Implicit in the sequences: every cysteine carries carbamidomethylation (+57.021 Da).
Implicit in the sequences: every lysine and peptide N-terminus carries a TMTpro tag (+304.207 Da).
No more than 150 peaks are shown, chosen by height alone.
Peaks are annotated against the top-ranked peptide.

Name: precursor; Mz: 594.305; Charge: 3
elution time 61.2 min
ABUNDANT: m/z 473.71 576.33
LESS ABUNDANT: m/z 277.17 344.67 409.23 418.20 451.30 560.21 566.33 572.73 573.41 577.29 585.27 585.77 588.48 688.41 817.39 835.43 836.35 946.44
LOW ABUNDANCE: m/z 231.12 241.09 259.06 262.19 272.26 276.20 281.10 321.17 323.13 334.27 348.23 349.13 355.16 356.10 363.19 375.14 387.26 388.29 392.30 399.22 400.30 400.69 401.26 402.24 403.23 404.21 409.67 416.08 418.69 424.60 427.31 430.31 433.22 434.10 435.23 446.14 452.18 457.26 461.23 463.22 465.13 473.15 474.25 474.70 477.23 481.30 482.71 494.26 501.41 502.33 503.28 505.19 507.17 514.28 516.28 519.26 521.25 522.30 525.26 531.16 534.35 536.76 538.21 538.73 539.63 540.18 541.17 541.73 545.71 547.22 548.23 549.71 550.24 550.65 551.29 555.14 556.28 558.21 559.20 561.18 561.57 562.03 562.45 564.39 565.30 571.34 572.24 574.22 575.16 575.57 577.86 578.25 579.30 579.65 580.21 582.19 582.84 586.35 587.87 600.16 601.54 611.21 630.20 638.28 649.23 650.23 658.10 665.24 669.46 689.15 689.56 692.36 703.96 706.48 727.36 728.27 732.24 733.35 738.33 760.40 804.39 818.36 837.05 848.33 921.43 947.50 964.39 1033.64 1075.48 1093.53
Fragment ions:
* 473.71 = b6++ or y8-H2O++
* 835.43 = y7
* 418.20 = y7++
* 409.23 = y7-H2O++ or b5++
* 836.35 = y7 isotope
* 688.41 = b4
* 560.21 = b3
* 547.22 = y9++
* 262.19 = y2
* 561.18 = b3 isotope
* 392.30 = b1
* 611.21 = y10++
* 964.39 = y8
* 738.33 = y6
* 461.23 = a2
Possible peptides: {"SPAQEEPTDFLSR": "high"}
Intensity explained: 22% | Taxon: Homo sapiens | Measured neutral mass: 1779.893 Da

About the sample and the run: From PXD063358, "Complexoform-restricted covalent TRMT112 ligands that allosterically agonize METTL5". The analysed material came from Homo sapiens. Recorded for this sample: strain: Ramos; material: cells; extract: streptavidin enrichment of probe-labelled proteins (protein-directed ABPP); method: TMT multiplex, MS3, Orbitrap; multiplexed conditions: DMSO or competitors FWG-1A, FWG-1B, FWG-2A, FWG-2B (50 µM, 3 h) followed by alkyne probes FWG-3A, FWG-3B, FWG-4A, FWG-4B (10 µM, 1 h); fraction: 04. Peptides were generated by digestion with trypsin. Fragmentation type: CID. Fragment masses are of low resolution, good to about 0.5 m/z.